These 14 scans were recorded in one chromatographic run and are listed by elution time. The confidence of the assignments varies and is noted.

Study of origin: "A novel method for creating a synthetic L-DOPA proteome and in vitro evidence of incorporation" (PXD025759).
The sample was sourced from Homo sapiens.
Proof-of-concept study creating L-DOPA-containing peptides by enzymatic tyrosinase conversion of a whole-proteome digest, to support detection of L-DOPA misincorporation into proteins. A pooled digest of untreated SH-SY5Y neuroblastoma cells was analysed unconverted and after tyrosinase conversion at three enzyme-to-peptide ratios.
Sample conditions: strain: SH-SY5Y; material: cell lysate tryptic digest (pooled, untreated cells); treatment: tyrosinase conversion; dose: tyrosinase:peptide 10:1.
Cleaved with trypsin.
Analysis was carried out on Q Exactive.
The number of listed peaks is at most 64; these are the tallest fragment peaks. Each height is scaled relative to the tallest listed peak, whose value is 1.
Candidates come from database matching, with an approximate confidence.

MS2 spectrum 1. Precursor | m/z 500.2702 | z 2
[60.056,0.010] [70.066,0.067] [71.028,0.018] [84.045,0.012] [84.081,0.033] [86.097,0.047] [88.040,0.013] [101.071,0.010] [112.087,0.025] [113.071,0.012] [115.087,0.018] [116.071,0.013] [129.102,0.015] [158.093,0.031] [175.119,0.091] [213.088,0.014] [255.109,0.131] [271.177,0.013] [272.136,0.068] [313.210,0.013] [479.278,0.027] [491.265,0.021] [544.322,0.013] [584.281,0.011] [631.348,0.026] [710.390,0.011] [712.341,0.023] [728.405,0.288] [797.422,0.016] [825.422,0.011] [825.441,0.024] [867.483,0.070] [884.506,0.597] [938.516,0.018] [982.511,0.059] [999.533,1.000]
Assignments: y1 +R (175.119); y4 +QQL (544.322); y5 +S (631.348); y6 +P (728.405); y7 +R (884.506); b2 +DR (272.136); b5 +PSQ (584.281); b6 +Q (712.341); b7 +L (825.422); y1-NH3 (158.093); y2-NH3 (271.177); y6-H2O (710.390); y7-NH3 (867.483); b2-NH3 (255.109); a1 (88.040); a7 (797.422); precursor-H2O 2+ (491.265); precursor (999.533); P immonium (70.066); Q-NH3 immonium (84.045); L/I immonium (86.097); Q immonium (101.071); R-NH3 immonium (112.087)
Best hit: DRPSQQLR
Confidence: confident, 99%
Alternatives: nothing close

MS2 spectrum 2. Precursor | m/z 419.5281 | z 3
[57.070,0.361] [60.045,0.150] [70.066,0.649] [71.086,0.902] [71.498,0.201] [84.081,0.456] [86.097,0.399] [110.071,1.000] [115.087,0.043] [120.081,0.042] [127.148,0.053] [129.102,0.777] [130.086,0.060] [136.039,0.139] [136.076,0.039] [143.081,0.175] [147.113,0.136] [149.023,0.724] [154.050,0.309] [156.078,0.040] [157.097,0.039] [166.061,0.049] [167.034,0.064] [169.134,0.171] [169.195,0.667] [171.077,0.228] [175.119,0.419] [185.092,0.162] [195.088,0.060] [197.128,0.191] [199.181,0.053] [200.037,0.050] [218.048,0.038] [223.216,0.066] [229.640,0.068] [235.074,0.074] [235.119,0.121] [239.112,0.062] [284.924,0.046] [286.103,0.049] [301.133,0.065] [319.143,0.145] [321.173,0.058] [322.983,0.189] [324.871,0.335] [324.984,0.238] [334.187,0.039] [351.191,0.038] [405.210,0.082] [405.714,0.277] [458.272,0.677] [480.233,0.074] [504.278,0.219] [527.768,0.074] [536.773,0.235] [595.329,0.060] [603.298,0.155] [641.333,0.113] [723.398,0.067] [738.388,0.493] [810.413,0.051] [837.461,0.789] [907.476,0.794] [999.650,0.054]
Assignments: y1 +R (175.119); y4 +PSV (458.272); y4 2+ (229.640); y5 +H (595.329); y8 2+ +SGA (405.714); y9 +P (907.476); b2 +SM(ox) (235.074); b2-CH4SO (171.077); b3-CH4SO (286.103); a1 (60.045); P immonium (70.066); H immonium (110.071)
Best hit: SM(ox)DPSGAHPSVR
Confidence: confident, 99%
Alternatives: nothing close

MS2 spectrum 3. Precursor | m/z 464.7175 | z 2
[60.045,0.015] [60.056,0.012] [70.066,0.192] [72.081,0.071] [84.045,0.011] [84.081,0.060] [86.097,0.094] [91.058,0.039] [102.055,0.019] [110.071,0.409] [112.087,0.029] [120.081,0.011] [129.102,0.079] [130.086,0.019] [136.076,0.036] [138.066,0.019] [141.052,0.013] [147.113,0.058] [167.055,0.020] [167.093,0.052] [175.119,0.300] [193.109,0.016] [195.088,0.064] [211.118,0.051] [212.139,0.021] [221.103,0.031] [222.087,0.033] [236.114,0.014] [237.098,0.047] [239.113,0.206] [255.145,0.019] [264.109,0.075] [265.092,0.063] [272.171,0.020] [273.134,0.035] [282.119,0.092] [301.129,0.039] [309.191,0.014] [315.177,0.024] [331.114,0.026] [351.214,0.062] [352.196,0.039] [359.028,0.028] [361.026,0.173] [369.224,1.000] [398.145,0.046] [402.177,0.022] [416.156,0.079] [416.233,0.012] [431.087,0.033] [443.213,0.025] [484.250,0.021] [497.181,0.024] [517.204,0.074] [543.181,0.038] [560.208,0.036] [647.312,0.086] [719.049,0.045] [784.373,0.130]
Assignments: y1 +R (175.119); y2 +P (272.171); y3 +P (369.224); y4 +D (484.250); y5 +Y (647.312); y6 +H (784.373); b2 +(carb)-TH (282.119); b4 +YD (560.208); y2-NH3 (255.145); y3-H2O (351.214); y3-NH3 (352.196); b2-H2O (264.109); int HY-CO (273.134); int HY (301.129); int HYD (416.156); P immonium (70.066); H immonium (110.071); R-NH3 immonium (112.087); Y immonium (136.076)
Best hit: (carb)-THYDPPR
Confidence: probable, 90%
Alternatives: nothing close

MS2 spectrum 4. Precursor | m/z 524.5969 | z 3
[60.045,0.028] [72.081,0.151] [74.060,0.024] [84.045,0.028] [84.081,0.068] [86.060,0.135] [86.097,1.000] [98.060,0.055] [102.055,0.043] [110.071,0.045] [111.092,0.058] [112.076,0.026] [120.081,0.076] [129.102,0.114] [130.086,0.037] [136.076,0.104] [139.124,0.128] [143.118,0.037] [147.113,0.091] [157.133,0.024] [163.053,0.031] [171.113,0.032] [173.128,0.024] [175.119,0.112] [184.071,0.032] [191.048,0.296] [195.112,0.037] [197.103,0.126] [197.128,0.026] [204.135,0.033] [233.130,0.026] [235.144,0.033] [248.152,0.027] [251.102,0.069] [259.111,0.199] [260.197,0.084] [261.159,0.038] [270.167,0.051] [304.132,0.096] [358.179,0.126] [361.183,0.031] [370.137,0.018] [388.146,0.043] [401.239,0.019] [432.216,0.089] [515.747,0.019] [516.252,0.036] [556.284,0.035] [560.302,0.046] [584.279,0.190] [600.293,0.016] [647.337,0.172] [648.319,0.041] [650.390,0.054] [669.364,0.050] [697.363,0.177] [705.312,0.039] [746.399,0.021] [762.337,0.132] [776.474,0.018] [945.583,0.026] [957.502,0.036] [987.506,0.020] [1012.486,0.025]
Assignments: y1 +R (175.119); y3 +GE (361.183); y4 +A (432.216); y7 +GSE (705.312); y8 +G (762.337); b5 (584.279); b6 +L (697.363); a5 (556.284); a6 (669.364); S immonium (60.045); E-H2O immonium (84.045); L/I immonium (86.097); E immonium (102.055)
Best hit: (carb)-RPESALLGGSEAGER
Confidence: likely, 75%
Alternatives: anything else [unlikely, 25%]

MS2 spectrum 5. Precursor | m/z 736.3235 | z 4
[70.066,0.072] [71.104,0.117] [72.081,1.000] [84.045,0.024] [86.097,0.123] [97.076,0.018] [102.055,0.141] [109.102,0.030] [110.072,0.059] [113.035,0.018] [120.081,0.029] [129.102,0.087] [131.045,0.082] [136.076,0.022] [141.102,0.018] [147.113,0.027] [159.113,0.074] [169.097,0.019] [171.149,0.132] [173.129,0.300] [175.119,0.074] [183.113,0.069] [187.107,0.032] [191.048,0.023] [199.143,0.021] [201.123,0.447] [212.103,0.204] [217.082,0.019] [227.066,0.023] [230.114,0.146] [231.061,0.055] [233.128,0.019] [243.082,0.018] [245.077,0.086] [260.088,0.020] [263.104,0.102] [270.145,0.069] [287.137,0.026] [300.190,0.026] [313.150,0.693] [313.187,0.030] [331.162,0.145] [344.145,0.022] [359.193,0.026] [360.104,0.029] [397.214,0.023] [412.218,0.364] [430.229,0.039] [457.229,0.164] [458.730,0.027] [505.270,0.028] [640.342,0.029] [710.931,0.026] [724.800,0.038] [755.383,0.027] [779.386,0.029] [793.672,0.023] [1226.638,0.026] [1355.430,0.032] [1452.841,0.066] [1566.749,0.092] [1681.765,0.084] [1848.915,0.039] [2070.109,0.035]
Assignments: y1 +R (175.119); y5 (505.270); y7 +HH (779.386); y8 2+ +H (458.730); y11 2+ +LLH (640.342); y13 2+ +DD (755.383); y14 +G (1566.749); y15 +D (1681.765); b1 +(carb)-S (131.045); b2 +V (230.114); b3 +T (331.162); b4 +V (430.229); b2-H2O (212.103); b3-H2O (313.150); b4-H2O (412.218); int VS-CO (159.113); int VS-H2O (169.097); int VV-CO (171.149); int VT-CO (173.129); int VT-H2O (183.113); int VS (187.107); int VV (199.143); int VT (201.123); int ED-CO (217.082); int ED-H2O (227.066); int DD (231.061); int ED (245.077); int VTV (300.190); int VED (344.145); int EDD (360.104); int DDLL (457.229); V immonium (72.081); E-H2O immonium (84.045); L/I immonium (86.097); E immonium (102.055); H immonium (110.072)
Best hit: (carb)-SVTVVEDDEDEDGDDLLHHHHVSGSR
Confidence: possible, 40%
Alternatives: anything else [possible, 60%]

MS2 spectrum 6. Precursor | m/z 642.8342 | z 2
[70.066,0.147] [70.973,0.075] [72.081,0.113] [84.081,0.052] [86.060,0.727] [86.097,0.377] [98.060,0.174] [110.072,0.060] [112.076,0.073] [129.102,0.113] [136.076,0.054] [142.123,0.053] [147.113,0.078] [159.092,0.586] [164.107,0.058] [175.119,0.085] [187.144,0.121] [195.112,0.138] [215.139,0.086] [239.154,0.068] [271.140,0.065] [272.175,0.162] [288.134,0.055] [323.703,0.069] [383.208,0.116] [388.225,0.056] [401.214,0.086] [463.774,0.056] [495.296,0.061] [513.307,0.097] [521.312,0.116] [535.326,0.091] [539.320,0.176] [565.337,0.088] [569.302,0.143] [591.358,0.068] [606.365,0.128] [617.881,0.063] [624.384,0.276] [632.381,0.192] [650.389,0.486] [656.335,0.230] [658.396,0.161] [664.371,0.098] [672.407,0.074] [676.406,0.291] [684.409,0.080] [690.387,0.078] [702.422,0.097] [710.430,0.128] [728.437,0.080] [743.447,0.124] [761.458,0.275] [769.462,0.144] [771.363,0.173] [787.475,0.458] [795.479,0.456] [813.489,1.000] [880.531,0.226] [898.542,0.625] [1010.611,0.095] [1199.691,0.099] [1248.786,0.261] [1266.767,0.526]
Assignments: y1 +R (175.119); y5 (569.302); y6 +S (656.335); y7 +D (771.363); b2 +LT (215.139); b3 +W (401.214); b3-H2O (383.208); a2 (187.144); P immonium (70.066); L/I immonium (86.097); W immonium (159.092)
Best hit: LTWIDSPAPER
Confidence: likely, 80%
Alternatives: anything else [unlikely, 20%]

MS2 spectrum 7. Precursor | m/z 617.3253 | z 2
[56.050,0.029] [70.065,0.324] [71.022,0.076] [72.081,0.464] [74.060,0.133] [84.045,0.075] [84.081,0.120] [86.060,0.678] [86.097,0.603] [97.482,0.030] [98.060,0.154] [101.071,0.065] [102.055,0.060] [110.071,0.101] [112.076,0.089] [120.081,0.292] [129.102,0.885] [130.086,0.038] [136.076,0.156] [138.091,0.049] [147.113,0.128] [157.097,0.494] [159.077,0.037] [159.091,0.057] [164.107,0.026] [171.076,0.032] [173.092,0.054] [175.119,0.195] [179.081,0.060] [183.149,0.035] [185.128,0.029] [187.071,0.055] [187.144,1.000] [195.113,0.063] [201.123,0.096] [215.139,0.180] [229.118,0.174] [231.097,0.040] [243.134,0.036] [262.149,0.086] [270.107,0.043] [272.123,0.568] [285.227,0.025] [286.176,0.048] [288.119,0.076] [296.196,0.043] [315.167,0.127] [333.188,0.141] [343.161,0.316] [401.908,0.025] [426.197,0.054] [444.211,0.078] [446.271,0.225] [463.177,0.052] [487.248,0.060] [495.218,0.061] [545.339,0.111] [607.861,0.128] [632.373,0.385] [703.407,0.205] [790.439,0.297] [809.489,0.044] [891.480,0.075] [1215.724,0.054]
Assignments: y1 +R (175.119); y2 +S (262.149); y3 +A (333.188); y4 +L (446.271); y5 +V (545.339); y6 +S (632.373); y7 +A (703.407); y8 +S (790.439); y9 +T (891.480); b1 +(carb)-I (157.097); b2 +D (272.123); b3 +A (343.161); b4 +T (444.211); b4-H2O (426.197); a1 (129.102); a3 (315.167); int SA (159.077); int AT (173.092); int LA (185.128); int DA (187.071); int DAT-H2O (270.107); int DAT (288.119); V immonium (72.081); T immonium (74.060); L/I immonium (86.097)
Best hit: (carb)-IDATSASVLASR
Confidence: probable, 90%
Alternatives: nothing close

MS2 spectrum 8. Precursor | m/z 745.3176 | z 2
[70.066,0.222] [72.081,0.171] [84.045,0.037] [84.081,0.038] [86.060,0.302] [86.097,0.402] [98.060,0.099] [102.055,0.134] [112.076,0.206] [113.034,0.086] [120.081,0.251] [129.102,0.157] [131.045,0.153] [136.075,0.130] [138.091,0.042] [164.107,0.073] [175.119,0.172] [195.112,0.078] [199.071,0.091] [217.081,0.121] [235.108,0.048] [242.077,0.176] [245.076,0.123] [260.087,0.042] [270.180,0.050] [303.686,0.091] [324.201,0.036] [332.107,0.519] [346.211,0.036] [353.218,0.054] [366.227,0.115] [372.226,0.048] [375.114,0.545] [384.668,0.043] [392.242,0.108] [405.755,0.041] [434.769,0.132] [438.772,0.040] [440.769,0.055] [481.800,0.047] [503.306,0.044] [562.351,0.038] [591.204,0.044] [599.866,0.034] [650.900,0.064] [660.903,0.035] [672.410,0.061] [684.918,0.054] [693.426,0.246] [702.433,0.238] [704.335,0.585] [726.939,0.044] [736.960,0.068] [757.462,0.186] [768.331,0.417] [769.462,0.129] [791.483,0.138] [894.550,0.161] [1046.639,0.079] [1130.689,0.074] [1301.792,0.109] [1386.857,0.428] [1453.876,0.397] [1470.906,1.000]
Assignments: y1 +R (175.119); y6 (768.331); y6 2+ (384.668); b1 +(carb)-S (131.045); b2 +E (260.087); b3 +D (375.114); y6-CH4SO (704.335); b2-H2O (242.077); b5-H2O (591.204); P immonium (70.066); E-H2O immonium (84.045); L/I immonium (86.097); E immonium (102.055); F immonium (120.081); Y immonium (136.075)
Best hit: (carb)-SEDFSLPAYM(ox)DR
Confidence: unlikely, 35%
Alternatives: anything else [likely, 65%]

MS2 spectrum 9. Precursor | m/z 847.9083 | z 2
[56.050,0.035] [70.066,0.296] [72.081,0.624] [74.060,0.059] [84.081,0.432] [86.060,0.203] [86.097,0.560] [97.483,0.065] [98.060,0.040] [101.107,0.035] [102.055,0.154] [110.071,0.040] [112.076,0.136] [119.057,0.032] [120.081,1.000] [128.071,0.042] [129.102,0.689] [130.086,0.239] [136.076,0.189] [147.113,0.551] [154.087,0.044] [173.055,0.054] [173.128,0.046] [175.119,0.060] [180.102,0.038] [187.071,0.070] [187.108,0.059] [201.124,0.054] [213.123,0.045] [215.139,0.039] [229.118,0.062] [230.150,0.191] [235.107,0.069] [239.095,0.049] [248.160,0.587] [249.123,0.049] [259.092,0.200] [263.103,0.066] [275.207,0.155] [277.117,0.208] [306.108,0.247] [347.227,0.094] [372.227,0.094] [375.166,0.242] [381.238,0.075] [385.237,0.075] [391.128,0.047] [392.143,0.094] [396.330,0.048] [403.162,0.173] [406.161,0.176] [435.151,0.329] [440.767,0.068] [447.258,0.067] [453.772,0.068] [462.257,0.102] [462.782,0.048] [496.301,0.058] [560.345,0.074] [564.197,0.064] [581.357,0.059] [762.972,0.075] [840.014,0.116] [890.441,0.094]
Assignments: y1 +K (147.113); y2 +T (248.160); y3 +V (347.227); y4 +D (462.257); y8 (890.441); b2 +(carb)-DF (306.108); b3 +E (435.151); b4 +E (564.197); y1-H2O (129.102); y1-NH3 (130.086); y2-H2O (230.150); int VT-CO (173.128); int VT (201.124); int EV (229.118); int FE-CO (249.123); int EE (259.092); int FE (277.117); int FEE (406.161); V immonium (72.081); T immonium (74.060); K-NH3 immonium (84.081); L/I immonium (86.097); K immonium (101.107); E immonium (102.055); F immonium (120.081)
Best hit: (carb)-DFEELKAEEVDVTK
Confidence: probable, 85%
Alternatives: anything else [unlikely, 15%]

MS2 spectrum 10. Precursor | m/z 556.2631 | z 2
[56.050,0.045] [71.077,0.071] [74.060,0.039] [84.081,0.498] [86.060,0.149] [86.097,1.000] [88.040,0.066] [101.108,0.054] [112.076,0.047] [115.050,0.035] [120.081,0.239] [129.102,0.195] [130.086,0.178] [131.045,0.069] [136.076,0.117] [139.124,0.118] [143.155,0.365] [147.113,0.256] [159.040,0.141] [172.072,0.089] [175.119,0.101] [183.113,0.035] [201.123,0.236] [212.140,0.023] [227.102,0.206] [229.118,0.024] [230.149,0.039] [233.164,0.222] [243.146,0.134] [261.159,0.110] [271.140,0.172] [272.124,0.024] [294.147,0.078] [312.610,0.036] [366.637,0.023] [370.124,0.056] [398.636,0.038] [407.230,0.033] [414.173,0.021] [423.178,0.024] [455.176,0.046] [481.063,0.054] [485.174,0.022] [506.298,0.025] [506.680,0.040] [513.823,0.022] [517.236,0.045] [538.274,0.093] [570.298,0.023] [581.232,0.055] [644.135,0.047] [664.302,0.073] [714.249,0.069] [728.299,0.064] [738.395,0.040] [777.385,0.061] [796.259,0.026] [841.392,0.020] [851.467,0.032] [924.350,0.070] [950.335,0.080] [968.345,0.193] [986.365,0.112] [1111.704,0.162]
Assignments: y1 +R (175.119); y5 (581.232); y6 +F (728.299); y7 +L (841.392); b1 +(carb)-A (115.050); b2 +G (172.072); b3 +V (271.140); y5-CH4SO (517.236); y6-CH4SO (664.302); y7-CH4SO (777.385); b6-H2O (570.298); a3 (243.146); L/I immonium (86.097); D immonium (88.040); F immonium (120.081)
Best hit: (carb)-AGVLFGM(ox)SDR
Confidence: possible, 55%
Alternatives: anything else [possible, 45%]

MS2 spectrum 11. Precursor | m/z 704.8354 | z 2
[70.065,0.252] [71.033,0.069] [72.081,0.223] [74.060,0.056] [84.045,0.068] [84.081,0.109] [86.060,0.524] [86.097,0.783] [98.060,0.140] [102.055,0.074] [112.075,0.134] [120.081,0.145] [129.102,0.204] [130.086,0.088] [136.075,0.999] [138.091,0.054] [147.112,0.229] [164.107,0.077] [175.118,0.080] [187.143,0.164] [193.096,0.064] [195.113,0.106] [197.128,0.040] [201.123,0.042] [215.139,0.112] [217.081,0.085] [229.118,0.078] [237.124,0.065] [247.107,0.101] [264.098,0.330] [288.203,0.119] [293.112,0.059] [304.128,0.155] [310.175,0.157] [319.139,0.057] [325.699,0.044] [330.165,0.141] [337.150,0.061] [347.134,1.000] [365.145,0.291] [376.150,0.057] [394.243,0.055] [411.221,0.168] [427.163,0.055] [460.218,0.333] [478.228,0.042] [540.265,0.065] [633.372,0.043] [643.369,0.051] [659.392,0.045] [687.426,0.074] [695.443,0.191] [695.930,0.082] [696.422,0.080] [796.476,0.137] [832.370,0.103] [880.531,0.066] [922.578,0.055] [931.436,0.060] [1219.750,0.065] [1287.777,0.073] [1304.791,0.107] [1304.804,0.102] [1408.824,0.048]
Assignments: y1 +K (147.112); y2 +Y (310.175); y3 +T (411.221); y4 +E (540.265); y6 +EY (832.370); y7 +V (931.436); b2 +(carb)-GY (264.098); b3 +T (365.145); b4 +L (478.228); y1-H2O (129.102); y1-NH3 (130.086); b3-H2O (347.134); b4-H2O (460.218); a3 (337.150); int TL-CO (187.143); int TL-H2O (197.128); int VE-CO (201.123); int TL (215.139); int VE (229.118); int EY (293.112); V immonium (72.081); T immonium (74.060); E-H2O immonium (84.045); K-NH3 immonium (84.081); L/I immonium (86.097); E immonium (102.055); Y immonium (136.075)
Best hit: (carb)-GYTLVEYETYK
Confidence: probable, 85%
Alternatives: anything else [unlikely, 15%]

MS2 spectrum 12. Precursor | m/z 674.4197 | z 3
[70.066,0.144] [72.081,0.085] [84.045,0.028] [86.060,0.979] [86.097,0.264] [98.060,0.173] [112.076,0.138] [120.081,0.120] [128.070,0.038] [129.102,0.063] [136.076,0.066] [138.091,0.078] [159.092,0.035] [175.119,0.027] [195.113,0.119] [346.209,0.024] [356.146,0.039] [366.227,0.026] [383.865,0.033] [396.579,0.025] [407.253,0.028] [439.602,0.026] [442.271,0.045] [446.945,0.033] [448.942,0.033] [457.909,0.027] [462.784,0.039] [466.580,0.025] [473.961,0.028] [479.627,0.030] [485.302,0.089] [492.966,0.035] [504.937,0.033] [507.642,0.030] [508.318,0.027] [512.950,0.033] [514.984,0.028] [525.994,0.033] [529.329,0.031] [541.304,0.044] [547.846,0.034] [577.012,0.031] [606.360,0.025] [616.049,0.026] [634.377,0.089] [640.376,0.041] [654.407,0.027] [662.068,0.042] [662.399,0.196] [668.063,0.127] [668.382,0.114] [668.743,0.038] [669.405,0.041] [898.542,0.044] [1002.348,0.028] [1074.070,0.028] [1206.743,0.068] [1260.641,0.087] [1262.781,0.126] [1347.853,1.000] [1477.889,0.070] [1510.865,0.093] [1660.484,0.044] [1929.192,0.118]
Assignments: y2 2+ +QK (138.091); b13 2+ (668.382); y1-H2O (129.102); precursor-H2O 3+ (668.063); P immonium (70.066); V immonium (72.081); E-H2O immonium (84.045); L/I immonium (86.097)
Best hit: IGLVEDLNKGAKPVVVLQK as its M+1 isotope
Confidence: unlikely, 25%
Alternatives: GLFLLFFVLRVRSNVLK [unlikely, 15%]; anything else [possible, 60%]
The fragments do not clearly separate these candidates.

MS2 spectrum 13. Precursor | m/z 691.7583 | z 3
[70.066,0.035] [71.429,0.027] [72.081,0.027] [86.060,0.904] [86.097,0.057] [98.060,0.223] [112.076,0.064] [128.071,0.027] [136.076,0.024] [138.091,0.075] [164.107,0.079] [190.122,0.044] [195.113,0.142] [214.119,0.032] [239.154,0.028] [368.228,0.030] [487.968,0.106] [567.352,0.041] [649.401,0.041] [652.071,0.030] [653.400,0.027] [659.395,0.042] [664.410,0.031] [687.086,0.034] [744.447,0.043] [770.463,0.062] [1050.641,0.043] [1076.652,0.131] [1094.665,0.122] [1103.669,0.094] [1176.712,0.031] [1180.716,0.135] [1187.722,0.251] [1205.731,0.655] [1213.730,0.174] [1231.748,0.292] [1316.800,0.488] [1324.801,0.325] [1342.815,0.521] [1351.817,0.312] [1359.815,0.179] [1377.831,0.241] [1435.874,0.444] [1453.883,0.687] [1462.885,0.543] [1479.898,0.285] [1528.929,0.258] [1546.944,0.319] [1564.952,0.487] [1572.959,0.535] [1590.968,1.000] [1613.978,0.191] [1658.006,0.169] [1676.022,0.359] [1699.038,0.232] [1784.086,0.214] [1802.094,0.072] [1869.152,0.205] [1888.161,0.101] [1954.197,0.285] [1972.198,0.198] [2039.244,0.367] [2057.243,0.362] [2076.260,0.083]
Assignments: P immonium (70.066); L/I immonium (86.097)
Best hit: AAEIQPKPLTRKPILLQR as its M+1 isotope
Confidence: possible, 55%
Alternatives: LGIVGRTGSGKSSLLLVLFR [unlikely, 5%]; RAGPRLLLIPVQQGSPTLR as its M+1 isotope [unlikely, 5%]; anything else [unlikely, 35%]
The fragments do not clearly separate these candidates.

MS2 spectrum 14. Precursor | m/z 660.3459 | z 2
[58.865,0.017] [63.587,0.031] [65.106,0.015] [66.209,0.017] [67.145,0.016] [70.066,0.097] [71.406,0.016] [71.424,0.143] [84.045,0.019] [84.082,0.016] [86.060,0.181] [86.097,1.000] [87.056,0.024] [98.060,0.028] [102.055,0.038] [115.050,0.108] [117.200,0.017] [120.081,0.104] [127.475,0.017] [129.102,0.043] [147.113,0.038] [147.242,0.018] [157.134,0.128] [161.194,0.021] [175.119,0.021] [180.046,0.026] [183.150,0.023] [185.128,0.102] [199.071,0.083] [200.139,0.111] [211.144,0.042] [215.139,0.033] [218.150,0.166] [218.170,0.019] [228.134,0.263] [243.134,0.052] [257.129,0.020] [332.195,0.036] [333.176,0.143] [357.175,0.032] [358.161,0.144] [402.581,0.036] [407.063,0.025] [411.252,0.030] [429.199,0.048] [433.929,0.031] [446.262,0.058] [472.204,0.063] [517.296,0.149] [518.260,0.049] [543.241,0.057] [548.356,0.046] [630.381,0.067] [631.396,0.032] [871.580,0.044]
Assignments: y1 +K (147.113); y2 +A (218.150); y3 +D (333.176); y4 +I (446.262); y5 +A (517.296); y6 +L (630.381); b1 +(carb)-A (115.050); b2 +L (228.134); b3 +E (357.175); b4 +D (472.204); b5 +A (543.241); y1-H2O (129.102); a1 (87.056); a2 (200.139); int LA-CO (157.134); int LA (185.128); int LE-CO (215.139); int LE (243.134); int AFL (332.195); int LED (358.161); int LEDA (429.199); E-H2O immonium (84.045); K-NH3 immonium (84.082); L/I immonium (86.097); E immonium (102.055); F immonium (120.081)
Best hit: (carb)-ALEDAFLAIDAK
Confidence: probable, 90%
Alternatives: nothing close